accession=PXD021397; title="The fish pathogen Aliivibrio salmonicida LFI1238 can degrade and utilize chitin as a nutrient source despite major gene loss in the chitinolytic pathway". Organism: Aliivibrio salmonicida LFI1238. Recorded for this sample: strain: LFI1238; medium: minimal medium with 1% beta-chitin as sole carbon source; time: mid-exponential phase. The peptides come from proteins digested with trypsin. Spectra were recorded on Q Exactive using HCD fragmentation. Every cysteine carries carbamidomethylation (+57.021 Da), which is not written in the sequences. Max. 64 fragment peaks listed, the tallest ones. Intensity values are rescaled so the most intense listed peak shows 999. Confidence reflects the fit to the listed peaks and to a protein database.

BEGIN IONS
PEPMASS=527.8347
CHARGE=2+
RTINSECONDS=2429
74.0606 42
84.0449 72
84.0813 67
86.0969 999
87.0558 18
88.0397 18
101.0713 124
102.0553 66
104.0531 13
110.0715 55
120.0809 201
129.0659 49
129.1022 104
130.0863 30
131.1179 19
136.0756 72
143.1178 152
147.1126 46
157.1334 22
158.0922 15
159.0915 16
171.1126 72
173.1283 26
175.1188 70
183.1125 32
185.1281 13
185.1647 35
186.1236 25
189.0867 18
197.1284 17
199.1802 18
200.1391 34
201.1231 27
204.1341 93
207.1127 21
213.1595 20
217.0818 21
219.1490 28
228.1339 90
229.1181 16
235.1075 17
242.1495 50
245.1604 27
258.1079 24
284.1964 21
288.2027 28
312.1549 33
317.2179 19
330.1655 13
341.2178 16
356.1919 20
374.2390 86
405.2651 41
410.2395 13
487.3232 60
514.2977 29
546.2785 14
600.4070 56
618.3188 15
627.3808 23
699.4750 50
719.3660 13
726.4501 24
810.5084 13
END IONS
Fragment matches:
mz,ion
147.1126,y1
204.1341,y2
317.2179,y3
374.2390,y4
487.3232,y5
600.4070,y6
699.4750,y7
228.1339,b3
356.1919,b4
129.1022,y1-H2O
130.0863,y1-NH3
186.1236,y2-H2O
810.5084,y8-NH3
87.0558,a2
200.1391,a3
143.1178,internal-GL-CO
171.1126,internal-GL
185.1647,internal-VI-CO
213.1595,internal-VI
242.1495,internal-LQ
284.1964,internal-IIG
341.2178,internal-LQV
84.0449,imm Q-NH3
84.0813,imm K-NH3
86.0969,imm L/I
101.0713,imm Q
What it could be:
1. GGLQVIIGLGK	99%
Formula: C48H87N13O13
Calculated mass: 1053.6546 Da
Explained intensity: 66%
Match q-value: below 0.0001